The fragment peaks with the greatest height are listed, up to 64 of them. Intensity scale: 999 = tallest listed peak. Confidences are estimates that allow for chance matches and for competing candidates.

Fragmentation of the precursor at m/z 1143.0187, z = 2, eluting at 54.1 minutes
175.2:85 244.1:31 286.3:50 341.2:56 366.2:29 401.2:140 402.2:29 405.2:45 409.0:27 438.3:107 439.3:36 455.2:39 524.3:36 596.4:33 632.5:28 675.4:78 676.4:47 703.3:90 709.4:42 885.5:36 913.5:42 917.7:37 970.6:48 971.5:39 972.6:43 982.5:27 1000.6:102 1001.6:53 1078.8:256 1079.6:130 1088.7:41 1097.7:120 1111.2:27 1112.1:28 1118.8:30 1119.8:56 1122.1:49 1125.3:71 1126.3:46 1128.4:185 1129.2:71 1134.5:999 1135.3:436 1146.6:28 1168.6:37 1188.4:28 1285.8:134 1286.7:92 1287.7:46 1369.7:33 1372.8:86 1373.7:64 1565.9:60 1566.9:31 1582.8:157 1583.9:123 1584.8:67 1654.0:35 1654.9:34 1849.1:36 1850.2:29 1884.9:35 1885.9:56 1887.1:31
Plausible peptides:
1) ERDAC[Carbamidomethyl]APLSPAFSSSLSSC[Carbamidomethyl]SR: 0.99
PTMs: carbamidomethylation on C5 and carbamidomethylation on C19
Mass error: +0.7 ppm
Bond coverage: 13 of 20
Fragment ions: {"y1": 175.2, "y5": 596.4, "y6": 709.4, "y9": 970.6, "y12": 1285.8, "y13": 1372.8, "y15": 1582.8, "y16": 1654.0, "y18": 1884.9, "y20 2+": 1078.8, "b2": 286.3, "b3": 401.2, "b5": 632.5, "b6": 703.3, "b8": 913.5, "b9": 1000.6, "b10": 1097.7, "b11": 1168.6, "y2-H2O": 244.1, "y3-NH3": 405.2, "y15-NH3": 1565.9, "b4-NH3": 455.2, "b9-H2O": 982.5, "a6": 675.4, "a8": 885.5, "a9": 972.6, "precursor-H2O 2+": 1134.5, "b3 iso1": 402.2, "b9 iso1": 1001.6, "y12 iso1": 1286.7, "y13 iso1": 1373.7, "y15-NH3 iso1": 1566.9, "y15 iso1": 1583.9, "y16 iso1": 1654.9}

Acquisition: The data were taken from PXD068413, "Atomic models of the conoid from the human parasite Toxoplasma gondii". This sample is of Toxoplasma gondii origin. For digestion, trypsin was used. Instrument = Orbitrap Eclipse. Expect fragment mass errors of up to 0.5 m/z.